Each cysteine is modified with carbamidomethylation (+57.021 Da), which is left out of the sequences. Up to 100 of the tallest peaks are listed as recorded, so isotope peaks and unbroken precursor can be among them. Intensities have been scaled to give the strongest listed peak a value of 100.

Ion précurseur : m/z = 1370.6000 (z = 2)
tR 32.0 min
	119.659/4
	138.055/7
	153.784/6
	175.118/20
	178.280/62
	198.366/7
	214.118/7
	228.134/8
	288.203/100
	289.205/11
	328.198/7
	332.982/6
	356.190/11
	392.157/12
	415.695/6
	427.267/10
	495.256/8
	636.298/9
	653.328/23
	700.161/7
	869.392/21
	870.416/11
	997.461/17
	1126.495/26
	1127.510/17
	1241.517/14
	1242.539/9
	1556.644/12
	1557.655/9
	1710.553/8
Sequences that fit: {"VGGLGAQGPSGSSEWEDEQSEYSDIR": 0.90}
Mods: none; Calculated mass: 2739.1896 Da; Backbone bonds with an ion: 9 of 25; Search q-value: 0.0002; Protein's organism: Homo sapiens; Stretches of unproven order: V1-G3, L4-E14, W15-E16, S20-E21, Y22-D24
Ion assignments:
ion	m/z
y1+	175.12
y2+	288.20
y5+	653.33
y7+	869.39
y8+	997.46
y9+	1126.50
y10+	1241.52
y12+	1556.64
b3+	214.12
y5-NH3+	636.30
int. GGL	228.13
y2+ isotope	289.21
y12+ isotope	1557.66

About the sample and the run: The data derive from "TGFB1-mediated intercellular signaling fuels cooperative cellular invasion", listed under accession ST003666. Species: Homo sapiens. The study asks how leader and follower cell subpopulations, isolated from a collectively invading cancer cell population by image-guided selection (SaGA), communicate during cooperative invasion. Conditioned media from the two subpopulations were compared by label-free proteomics to define differences in their secreted proteins. Recorded for this sample: material: conditioned medium; strain: follower subpopulation. Digestion protease: trypsin. MS/MS on Thermo Orbitrap Fusion Lumos Tribrid, fragmentation by HCD.